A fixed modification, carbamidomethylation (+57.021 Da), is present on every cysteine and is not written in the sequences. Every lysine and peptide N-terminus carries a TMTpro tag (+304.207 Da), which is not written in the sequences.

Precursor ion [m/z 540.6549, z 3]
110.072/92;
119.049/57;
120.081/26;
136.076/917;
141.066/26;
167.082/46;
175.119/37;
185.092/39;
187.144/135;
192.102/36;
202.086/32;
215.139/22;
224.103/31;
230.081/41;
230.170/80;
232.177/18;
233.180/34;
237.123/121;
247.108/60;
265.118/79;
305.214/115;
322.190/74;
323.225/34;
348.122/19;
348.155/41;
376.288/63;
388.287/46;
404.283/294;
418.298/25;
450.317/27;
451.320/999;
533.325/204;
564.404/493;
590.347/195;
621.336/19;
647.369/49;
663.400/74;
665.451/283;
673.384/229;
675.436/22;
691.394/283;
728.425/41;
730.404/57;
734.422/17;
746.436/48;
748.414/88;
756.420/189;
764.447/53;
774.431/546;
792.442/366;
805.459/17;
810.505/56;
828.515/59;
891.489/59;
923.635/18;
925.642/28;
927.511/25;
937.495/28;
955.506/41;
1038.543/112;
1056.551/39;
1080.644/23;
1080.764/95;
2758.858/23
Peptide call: VEGTTYTLK [0.99]
PTMs: only the fixed ones | Error: +0.1 ppm | Share of listed intensity explained: 78% | Cleavages seen: 8 of 8 | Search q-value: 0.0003 | Organism: Python bivittatus | Measured neutral mass: 1618.943 Da
Peaks accounted for: 451.320 y1+, 564.404 y2+, 665.451 y3+, 828.515 y4+, 404.283 b1+, 533.325 b2+, 590.347 b3+, 691.394 b4+, 792.442 b5+, 955.506 b6+, 1056.551 b7+, 810.505 y4-H2O+, 673.384 b4-H2O+, 774.431 b5-H2O+, 937.495 b6-H2O+, 1038.543 b7-H2O+, 376.288 a1+, 663.400 a4+, 764.447 a5+, 927.511 a6+, 187.144 int TL-CO, 215.139 int TL, 237.123 int TY-CO, 247.108 int TY-H2O, 265.118 int TY, 136.076 imm. Y, 305.214 tag ion

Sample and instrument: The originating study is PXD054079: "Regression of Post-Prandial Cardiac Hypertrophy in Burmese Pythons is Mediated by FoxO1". The sample comes from Python bivittatus. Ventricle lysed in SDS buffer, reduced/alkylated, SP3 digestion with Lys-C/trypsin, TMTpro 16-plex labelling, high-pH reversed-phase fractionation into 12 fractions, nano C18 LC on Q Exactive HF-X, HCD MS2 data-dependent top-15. The sample: material: heart ventricle tissue; mixed: pooled feeding timepoints (TMT multiplex). Protein digestion was performed with trypsin. MS used: Q Exactive HF-X. The software merged each recognised isotope cluster into one peak at charge 1.